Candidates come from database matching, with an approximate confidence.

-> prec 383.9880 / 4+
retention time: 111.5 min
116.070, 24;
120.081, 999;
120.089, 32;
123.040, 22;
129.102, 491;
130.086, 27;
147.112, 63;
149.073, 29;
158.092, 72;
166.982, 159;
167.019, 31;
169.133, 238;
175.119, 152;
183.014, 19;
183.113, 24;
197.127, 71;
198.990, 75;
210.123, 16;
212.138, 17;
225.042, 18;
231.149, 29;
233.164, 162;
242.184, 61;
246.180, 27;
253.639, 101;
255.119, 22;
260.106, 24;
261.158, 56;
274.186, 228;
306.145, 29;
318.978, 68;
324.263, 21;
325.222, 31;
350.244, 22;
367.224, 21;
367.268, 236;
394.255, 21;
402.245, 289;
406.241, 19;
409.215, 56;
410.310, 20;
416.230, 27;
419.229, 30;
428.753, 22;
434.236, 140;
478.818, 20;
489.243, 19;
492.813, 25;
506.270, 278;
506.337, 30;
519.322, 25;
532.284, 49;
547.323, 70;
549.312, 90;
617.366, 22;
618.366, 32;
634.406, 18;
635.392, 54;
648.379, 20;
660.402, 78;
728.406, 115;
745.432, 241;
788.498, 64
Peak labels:
120.08  immonium F
158.09  y1-NH3
169.13  internal PV-CO
175.12  y1
197.13  internal PV
212.14  b2-H2O
233.16  internal FI-CO
242.18  internal LK
261.16  internal FI
274.19  y2
306.15  internal TGF
325.22  internal KPV
402.25  y3
406.24  a4
416.23  b4-H2O
419.23  internal TGFI
428.75  y7-NH3++
434.24  b4
492.81  b9++
532.28  y4-NH3
547.32  b5
549.31  y4
648.38  y5
660.40  b6
728.41  y6-NH3
745.43  y6
788.50  b7
ID: KTGFILKPVFQVR (confidence 99%)
Modifications: none | Chemical formula: C74H121N19O16 | Theoretical neutral mass: 1531.9239 Da | Matched intensity: 61% | Bonds covered: 9 of 12 | Taxon: Saccharomyces cerevisiae | Observed mass: 1531.923 Da | Order not fixed by the main ion series: K1-F4

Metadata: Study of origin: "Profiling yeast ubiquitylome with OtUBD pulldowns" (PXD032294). The biological source of the sample is Saccharomyces cerevisiae. Sample details: material: whole cell lysate, affinity pulldown eluate; medium: YPD; time: mid-exponential phase. Peptides were generated by digestion with trypsin. Instrument | Q Exactive.